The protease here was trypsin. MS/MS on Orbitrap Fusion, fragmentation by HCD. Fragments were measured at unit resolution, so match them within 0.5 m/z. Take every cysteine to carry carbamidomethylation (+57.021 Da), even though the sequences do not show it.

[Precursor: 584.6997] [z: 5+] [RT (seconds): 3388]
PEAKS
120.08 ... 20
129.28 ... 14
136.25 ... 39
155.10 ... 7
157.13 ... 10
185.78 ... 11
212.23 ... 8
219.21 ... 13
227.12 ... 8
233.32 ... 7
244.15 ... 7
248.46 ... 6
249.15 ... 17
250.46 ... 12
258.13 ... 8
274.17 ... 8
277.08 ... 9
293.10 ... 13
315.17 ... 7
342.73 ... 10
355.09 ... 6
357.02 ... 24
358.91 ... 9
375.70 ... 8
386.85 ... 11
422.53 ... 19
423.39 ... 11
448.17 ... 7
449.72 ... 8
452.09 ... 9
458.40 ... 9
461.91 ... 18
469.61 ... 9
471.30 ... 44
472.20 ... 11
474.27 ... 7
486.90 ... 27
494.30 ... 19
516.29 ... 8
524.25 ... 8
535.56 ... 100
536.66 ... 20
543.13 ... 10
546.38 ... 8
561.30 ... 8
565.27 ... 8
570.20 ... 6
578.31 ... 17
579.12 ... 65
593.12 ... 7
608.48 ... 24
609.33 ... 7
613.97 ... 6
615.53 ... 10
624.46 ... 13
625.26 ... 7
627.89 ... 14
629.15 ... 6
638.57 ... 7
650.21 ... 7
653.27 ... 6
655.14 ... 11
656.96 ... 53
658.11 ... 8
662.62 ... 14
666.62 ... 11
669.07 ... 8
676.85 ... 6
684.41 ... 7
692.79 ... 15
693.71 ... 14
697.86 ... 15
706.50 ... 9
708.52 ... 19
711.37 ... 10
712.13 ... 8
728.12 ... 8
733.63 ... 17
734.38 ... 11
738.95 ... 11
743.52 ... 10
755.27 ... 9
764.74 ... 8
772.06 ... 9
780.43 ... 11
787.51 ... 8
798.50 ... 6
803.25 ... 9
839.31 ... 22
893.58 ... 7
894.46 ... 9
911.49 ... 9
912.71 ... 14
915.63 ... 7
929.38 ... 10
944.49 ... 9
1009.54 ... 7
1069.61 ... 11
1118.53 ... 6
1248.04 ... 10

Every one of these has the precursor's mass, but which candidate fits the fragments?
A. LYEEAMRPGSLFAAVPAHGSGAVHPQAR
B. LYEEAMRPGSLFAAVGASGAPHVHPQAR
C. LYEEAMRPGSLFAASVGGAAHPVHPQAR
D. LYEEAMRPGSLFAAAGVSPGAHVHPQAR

Candidate D, LYEEAMRPGSLFAAAGVSPGAHVHPQAR.

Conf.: 0.99
Assignments: y4 471.30; y5 608.48; y8 915.63; y8++ 458.40; y10 1069.61; y11++ 579.12; y13++ 656.96; y14++ 692.79; y15++ 728.12; b2 277.08; b11++ 624.46; b13++ 733.63; y1-H2O 157.13; b4 or y10++ 535.56; F immonium 120.08; Y immonium 136.25; y4 M+1 472.20; y5 M+1 609.33